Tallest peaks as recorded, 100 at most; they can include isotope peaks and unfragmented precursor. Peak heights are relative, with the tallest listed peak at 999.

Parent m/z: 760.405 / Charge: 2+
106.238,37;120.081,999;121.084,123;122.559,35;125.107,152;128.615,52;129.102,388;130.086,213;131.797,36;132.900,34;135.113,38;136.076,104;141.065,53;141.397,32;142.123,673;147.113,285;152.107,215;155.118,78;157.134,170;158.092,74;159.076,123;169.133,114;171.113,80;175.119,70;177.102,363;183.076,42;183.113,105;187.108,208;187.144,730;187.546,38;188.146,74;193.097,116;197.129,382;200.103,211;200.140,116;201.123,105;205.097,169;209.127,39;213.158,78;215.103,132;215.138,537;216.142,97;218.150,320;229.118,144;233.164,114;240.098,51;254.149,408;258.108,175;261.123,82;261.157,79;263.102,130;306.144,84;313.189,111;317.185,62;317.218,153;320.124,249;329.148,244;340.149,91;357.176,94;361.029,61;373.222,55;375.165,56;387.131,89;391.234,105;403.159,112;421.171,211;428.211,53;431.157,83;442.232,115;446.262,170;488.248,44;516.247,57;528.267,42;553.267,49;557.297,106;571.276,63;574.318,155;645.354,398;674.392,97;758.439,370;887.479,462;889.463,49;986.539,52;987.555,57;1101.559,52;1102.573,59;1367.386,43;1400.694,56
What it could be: {"LTGFDVELAQEVAK": "secure"}
Mods: none; Formula: C68H110N16O23; Bonds covered: 10 of 13; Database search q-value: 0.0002; Protein's organism: Priestia megaterium; Measured neutral mass: 1518.795 Da
Fragment matches: 120.081 (immonium F) | 121.084 (immonium F 13C) | 129.102 (y1-H2O) | 130.086 (y1-NH3) | 141.065 (TG-H2O internal) | 147.113 (y1) | 159.076 (TG internal) | 171.113 (VA internal) | 177.102 (GF-CO internal) | 187.108 (DV-CO internal) | 187.144 (a2) | 188.146 (a2 13C) | 197.129 (b2-H2O) | 200.103 (AQ internal) | 200.140 (y2-H2O) | 201.123 (y2-NH3) | 205.097 (GF internal) | 215.103 (DV internal) | 215.138 (b2) | 216.142 (b2 13C) | 218.150 (y2) | 229.118 (VE internal) | 240.098 (QE-H2O internal) | 254.149 (b3-H2O) | 258.108 (QE internal) | 263.102 (FD internal) | 306.144 (TGF internal) | 313.189 (LAQ internal) | 317.218 (y3) | 320.124 (GFD internal) | 329.148 (AQE internal) | 357.176 (QEV internal) | 421.171 (TGFD internal) | 428.211 (AQEV internal) | 442.232 (ELAQ internal) | 446.262 (y4) | 516.247 (b5-H2O) | 557.297 (y5-NH3) | 574.318 (y5) | 645.354 (y6) | 758.439 (y7) | 887.479 (y8) | 986.539 (y9)

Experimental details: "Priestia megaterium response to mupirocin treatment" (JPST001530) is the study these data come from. The biological source of the sample is Priestia megaterium NBRC 15308 = ATCC 14581. Experimental condition: strain: NBRC 15308 (ATCC 14581). The sample was digested using trypsin. Acquisition instrument: Q Exactive.